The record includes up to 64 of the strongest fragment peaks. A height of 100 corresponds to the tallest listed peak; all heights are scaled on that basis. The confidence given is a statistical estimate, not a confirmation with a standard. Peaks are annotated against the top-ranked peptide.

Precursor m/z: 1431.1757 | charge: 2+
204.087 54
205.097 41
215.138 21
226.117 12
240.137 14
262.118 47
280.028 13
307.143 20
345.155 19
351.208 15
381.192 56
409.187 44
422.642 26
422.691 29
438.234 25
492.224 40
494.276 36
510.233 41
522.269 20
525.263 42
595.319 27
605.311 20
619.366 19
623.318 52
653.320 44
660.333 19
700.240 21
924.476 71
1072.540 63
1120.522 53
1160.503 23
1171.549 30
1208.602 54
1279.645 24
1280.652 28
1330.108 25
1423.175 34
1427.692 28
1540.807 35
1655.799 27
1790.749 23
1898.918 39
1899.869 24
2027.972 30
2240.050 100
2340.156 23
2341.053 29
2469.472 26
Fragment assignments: y3 at 351.208, y4 at 438.234, y5 at 525.263, y6 at 653.320, y9 at 924.476, y11 at 1208.602, y12 at 1279.645, b2 at 205.097, b3 at 262.118, b4 at 409.187, b5 at 522.269, b6 at 623.318, b6-H2O at 605.311, a4 at 381.192, a5 at 494.276, a6 at 595.319, y12 M+1 at 1280.652
Candidate: GFGFITPDEGGEDLFAHFSAIQSSGFK
Est. probability: 0.90
PTMs: none
Molecular formula: C132H185N31O41
Calculated mass: 2860.3344 Da
Mass error: +0.8 ppm
Observed mass: 2860.337 Da
Residues whose order the peaks leave open: G1-F2, P7-F15, H17-F18, S19-I21, G25-K27

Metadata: Digestion enzyme: trypsin. Analysis was carried out on Q Exactive.